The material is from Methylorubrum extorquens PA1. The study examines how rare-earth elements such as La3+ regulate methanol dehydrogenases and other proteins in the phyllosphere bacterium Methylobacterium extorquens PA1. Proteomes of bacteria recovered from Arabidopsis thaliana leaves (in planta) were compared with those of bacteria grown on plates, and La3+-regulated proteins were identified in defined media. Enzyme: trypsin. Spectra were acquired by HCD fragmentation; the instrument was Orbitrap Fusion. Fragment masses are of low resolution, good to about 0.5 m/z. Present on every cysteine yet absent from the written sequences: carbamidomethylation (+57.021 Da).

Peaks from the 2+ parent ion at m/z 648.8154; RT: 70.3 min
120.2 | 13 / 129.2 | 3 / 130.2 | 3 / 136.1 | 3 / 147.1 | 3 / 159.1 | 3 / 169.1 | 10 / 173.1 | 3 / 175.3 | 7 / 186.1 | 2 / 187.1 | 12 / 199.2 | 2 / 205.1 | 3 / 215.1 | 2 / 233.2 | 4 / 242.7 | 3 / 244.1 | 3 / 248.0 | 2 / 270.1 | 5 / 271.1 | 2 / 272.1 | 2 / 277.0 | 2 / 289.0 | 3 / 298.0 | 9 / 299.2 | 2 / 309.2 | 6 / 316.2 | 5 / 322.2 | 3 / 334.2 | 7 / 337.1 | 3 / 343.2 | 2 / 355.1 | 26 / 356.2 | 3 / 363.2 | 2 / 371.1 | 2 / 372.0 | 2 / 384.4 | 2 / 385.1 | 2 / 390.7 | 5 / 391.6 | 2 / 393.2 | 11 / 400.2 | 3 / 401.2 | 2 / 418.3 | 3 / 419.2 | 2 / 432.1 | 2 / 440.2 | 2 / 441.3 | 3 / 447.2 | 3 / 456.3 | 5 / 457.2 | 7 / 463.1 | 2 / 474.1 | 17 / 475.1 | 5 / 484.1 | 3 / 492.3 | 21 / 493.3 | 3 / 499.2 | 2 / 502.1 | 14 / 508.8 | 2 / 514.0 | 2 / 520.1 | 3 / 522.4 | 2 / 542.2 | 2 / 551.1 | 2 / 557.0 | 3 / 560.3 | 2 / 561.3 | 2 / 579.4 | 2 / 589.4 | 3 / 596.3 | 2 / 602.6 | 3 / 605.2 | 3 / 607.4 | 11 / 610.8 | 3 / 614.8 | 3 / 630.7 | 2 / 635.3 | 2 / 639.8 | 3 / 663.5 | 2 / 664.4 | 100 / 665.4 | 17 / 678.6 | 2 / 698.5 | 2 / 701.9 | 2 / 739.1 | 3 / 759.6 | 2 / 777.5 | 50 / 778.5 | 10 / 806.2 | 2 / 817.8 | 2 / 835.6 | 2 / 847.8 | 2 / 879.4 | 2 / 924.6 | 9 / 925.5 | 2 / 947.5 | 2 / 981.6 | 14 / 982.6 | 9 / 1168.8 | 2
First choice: EGEGFIGDVAFR [0.99]
Modifications: none
Molecular formula: C58H85N15O19
Mass error: +1.3 ppm
Bonds covered: 10 of 11
Residues the ladder does not order: E1-G2
Ions assigned: 175.3 -> y1 | 322.2 -> y2 | 393.2 -> y3 | 492.3 -> y4 | 607.4 -> y5 | 664.4 -> y6 | 777.5 -> y7 | 924.6 -> y8 | 981.6 -> y9 | 187.1 -> b2 | 316.2 -> b3 | 589.4 -> y5-H2O | 169.1 -> b2-H2O | 298.0 -> b3-H2O | 355.1 -> b4-H2O | 502.1 -> b5-H2O | 159.1 -> a2 | 120.2 -> imm(F) | 356.2 -> b4-H2O isotope | 493.3 -> y4 isotope | 665.4 -> y6 isotope | 778.5 -> y7 isotope | 925.5 -> y8 isotope | 982.6 -> y9 isotope